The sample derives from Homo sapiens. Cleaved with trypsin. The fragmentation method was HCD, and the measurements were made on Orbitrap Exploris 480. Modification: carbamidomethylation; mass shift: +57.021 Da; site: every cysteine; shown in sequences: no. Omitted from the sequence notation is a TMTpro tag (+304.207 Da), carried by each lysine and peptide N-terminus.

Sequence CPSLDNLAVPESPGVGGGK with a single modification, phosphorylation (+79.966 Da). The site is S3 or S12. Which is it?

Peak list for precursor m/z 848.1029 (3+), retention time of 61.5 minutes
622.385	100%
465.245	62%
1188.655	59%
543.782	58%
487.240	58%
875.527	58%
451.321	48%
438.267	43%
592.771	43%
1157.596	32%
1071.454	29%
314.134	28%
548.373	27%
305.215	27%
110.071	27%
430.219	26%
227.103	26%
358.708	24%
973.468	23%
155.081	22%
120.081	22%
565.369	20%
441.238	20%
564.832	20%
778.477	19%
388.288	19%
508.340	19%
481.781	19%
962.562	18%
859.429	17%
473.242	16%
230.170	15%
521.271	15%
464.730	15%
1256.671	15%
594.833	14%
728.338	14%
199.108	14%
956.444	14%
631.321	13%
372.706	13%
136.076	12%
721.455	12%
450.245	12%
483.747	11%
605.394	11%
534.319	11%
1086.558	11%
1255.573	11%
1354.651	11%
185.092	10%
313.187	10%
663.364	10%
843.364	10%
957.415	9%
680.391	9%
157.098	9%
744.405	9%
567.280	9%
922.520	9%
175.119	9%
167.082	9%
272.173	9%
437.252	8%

S3 carries the modification: CPS(ph)LDNLAVPESPGVGGGK. Modification at S3 explains y8^2 at 481.781, b6 at 1071.454 and y10 at 1188.655; modification at S12 does not.

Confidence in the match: 99%
Peak identities:
451.321  y1
508.340  y2
565.369  y3
622.385  y4
721.455  y5
778.477  y6
875.527  y7
438.267  y7^2
962.562  y8
481.781  y8^2
1188.655  y10
594.833  y10^2
465.245  b1
957.415  b5
1071.454  b6
1255.573  b8
1354.651  b9
631.321  b3-H3PO4
744.405  b4-H3PO4
859.429  b5-H3PO4
973.468  b6-H3PO4
1086.558  b7-H3PO4
1157.596  b8-H3PO4
1256.671  b9-H3PO4
437.252  a1
155.081  int(PG)
157.098  int(GV)
167.082  int(SP-H2O)
185.092  int(SP)
199.108  int(PE-CO)
227.103  int(PE)
314.134  int(PES)
567.280  int(PESPGV)
305.215  cleaved tag